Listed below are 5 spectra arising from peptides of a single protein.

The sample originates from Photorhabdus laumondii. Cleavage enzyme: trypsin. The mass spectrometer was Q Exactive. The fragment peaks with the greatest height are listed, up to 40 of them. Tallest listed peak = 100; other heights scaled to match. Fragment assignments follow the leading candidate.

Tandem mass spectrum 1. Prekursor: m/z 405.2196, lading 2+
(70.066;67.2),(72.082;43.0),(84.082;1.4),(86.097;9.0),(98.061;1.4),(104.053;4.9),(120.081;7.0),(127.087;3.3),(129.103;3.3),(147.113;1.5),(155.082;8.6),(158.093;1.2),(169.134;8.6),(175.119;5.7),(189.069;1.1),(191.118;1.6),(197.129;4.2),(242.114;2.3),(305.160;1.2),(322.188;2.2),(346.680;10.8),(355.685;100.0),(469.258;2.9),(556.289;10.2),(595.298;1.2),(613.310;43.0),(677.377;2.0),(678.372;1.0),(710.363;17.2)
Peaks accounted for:
175.119 → y1 +R
322.188 → y2 +F
469.258 → y3 +F
556.289 → y4 +S
613.310 → y5 +G
710.363 → y6 +P
355.685 → y6++
197.129 → b2 +VP
158.093 → y1-NH3
305.160 → y2-NH3
595.298 → y5-H2O
346.680 → y6-H2O++
169.134 → a2
127.087 → int. PG-CO
155.082 → int. PG
242.114 → int. PGS
70.066 → Imm-P
72.082 → Imm-V
120.081 → Imm-F
Peptide: VPGSFFR
Confidence in the match: confident
Not ruled out: none

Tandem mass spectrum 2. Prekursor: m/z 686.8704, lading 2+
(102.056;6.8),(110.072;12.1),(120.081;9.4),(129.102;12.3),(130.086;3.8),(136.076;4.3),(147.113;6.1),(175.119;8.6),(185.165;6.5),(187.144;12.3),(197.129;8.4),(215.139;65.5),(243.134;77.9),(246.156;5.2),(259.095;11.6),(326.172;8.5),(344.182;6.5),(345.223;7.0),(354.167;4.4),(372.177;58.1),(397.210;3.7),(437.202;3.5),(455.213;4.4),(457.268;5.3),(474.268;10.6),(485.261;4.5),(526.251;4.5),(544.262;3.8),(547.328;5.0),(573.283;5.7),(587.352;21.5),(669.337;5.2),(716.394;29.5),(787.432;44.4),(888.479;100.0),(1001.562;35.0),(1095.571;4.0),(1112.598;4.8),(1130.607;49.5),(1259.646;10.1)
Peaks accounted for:
175.119 → y1 +R
246.156 → y2 +A
345.223 → y3 +V
474.268 → y4 +E
587.352 → y5 +I
716.394 → y6 +E
787.432 → y7 +A
888.479 → y8 +T
1001.562 → y9 +I
1130.607 → y10 +E
1259.646 → y11 +E
243.134 → b2 +IE
372.177 → b3 +E
485.261 → b4 +I
1112.598 → y10-H2O
354.167 → b3-H2O
215.139 → a2
344.182 → a3
457.268 → a4
259.095 → int. EE
102.056 → Imm-E
Peptide: IEEITAEIEVAR
Confidence in the match: confident
Not ruled out: none

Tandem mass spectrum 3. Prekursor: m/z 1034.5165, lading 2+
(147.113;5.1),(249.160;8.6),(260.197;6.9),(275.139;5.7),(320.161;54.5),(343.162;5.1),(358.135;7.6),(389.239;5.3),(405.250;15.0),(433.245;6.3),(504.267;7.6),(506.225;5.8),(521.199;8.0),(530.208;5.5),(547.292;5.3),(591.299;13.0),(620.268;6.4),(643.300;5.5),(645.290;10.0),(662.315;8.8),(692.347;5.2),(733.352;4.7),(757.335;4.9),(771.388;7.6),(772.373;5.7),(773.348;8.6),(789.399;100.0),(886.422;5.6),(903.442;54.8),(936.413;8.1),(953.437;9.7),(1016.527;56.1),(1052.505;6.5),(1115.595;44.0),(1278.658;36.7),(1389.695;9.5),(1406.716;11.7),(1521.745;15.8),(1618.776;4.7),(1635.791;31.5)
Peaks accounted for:
147.113 → y1 +K
260.197 → y2 +L
389.239 → y3 +E
504.267 → y4 +D
591.299 → y5 +S
692.347 → y6 +T
789.399 → y7 +P
903.442 → y8 +N
1016.527 → y9 +L
1115.595 → y10 +V
1278.658 → y11 +Y
1406.716 → y12 +Q
1521.745 → y13 +D
1635.791 → y14 +N
320.161 → b3 +VGY
433.245 → b4 +I
547.292 → b5 +N
662.315 → b6 +D
953.437 → b8 +QY
1052.505 → b9 +V
771.388 → y7-H2O
886.422 → y8-NH3
1389.695 → y12-NH3
645.290 → b6-NH3
773.348 → b7-NH3
936.413 → b8-NH3
405.250 → a4
343.162 → int. IND
358.135 → int. NDQ
506.225 → int. YIND
521.199 → int. NDQY
530.208 → int. PTSDE
643.300 → int. PTSDEL
Peptide: VGYINDQYVLNPTSDELK
Confidence in the match: confident
Not ruled out: none

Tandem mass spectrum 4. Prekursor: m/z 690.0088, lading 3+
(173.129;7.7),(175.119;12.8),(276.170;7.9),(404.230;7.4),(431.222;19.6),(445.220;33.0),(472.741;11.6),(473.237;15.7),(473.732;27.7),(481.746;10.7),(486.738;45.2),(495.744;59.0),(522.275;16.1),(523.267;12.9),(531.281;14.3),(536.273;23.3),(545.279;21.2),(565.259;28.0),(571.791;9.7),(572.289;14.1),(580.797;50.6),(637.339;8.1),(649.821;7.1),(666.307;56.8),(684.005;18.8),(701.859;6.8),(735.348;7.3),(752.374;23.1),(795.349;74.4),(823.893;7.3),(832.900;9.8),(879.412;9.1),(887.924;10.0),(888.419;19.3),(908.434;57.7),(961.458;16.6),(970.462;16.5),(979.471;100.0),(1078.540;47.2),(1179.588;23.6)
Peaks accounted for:
175.119 → y1 +R
565.259 → y5
666.307 → y6 +T
795.349 → y7 +E
908.434 → y8 +I
979.471 → y9 +A
1078.540 → y10 +V
1179.588 → y11 +T
832.900 → y15++
970.462 → y17++ +FQ
276.170 → b2 +KF
404.230 → b3 +Q
752.374 → b6 +YGQ
445.220 → b7++ +H
495.744 → b8++ +T
545.279 → b9++ +V
580.797 → b10++ +A
637.339 → b11++ +I
701.859 → b12++ +E
961.458 → y9-H2O
649.821 → y12-H2O++
823.893 → y15-H2O++
887.924 → y16-H2O++
888.419 → y16-NH3++
735.348 → b6-NH3
486.738 → b8-H2O++
536.273 → b9-H2O++
571.791 → b10-H2O++
572.289 → b10-NH3++
684.005 → precursor-H2O+++
Peptide: KFQYGQHTVAIETGMMAR
Confidence in the match: confident
Not ruled out: none

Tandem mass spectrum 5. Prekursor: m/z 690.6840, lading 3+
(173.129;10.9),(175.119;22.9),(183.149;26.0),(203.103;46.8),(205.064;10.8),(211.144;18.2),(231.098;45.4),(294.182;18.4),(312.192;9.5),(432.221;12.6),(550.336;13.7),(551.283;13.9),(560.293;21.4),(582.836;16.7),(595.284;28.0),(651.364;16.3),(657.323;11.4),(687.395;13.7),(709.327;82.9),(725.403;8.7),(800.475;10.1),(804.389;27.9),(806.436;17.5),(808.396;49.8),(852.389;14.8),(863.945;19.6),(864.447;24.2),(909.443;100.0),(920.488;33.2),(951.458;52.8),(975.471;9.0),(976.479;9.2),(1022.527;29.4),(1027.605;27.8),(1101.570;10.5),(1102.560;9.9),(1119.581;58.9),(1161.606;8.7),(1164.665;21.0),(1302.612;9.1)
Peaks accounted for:
175.119 → y1 +R
432.221 → y3 +QE
595.284 → y4 +Y
709.327 → y5 +N
808.396 → y6 +V
909.443 → y7 +T
1022.527 → y8 +L
1119.581 → y9 +P
560.293 → y9++
657.323 → b6
804.389 → b7 +F
951.458 → b8 +F
1161.606 → b10 +PL
1101.570 → y9-H2O
1102.560 → y9-NH3
551.283 → y9-H2O++
211.144 → b2-NH3
294.182 → int. PLT-H2O
312.192 → int. PLT
Peptide: VKEGQDFFPLTVNYQER
Confidence in the match: confident
Not ruled out: none

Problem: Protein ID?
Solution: Polyribonucleotide nucleotidyltransferase (pnp, Q7MYZ0).

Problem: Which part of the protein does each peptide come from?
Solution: KFQYGQHTVAIETGMMAR (8-25), VKEGQDFFPLTVNYQER (50-66), VPGSFFR (73-79), VGYINDQYVLNPTSDELK (154-171), IEEITAEIEVAR (612-623).

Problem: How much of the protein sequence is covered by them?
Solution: Together they cover 72 out of 709 residues (10%).